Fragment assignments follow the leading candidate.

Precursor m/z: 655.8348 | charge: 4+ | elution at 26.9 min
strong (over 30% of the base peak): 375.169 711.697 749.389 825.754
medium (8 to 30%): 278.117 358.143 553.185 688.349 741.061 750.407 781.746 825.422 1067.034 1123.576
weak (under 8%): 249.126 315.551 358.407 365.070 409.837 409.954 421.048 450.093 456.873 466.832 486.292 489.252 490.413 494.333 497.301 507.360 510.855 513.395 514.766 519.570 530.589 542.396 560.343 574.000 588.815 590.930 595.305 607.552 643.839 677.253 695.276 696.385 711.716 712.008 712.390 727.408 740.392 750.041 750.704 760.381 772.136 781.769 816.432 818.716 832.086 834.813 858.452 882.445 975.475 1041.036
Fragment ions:
278.117 → y2 +MQ
375.169 → y3 +P
858.452 → y8
882.445 → y16++
760.381 → b13++
1067.034 → b19++
711.697 → b19+++
1123.576 → b20++ +I
749.389 → b20+++
781.746 → b21+++ +P
825.422 → b22+++ +M
358.143 → y3-NH3
825.754 → b22+++ isotope
Sequences that fit: {"RQTTELQPLHGEESRADIAIPMQ": "good"}
PTMs: none; Error: +1.0 ppm; Explained intensity: 58%; Bonds covered: 7 of 22; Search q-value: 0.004; Neutral mass: 2619.310 Da; Residues whose order the peaks leave open: R1-Q7, P8-E13, S14-R15, A16-A19

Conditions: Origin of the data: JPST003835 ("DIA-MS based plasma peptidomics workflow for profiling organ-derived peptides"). This one is from Mus musculus. Experimental condition: material: plasma; extract: endogenous peptide extract. Digestion: none; peptides measured without protease treatment. Recorded on timsTOF HT.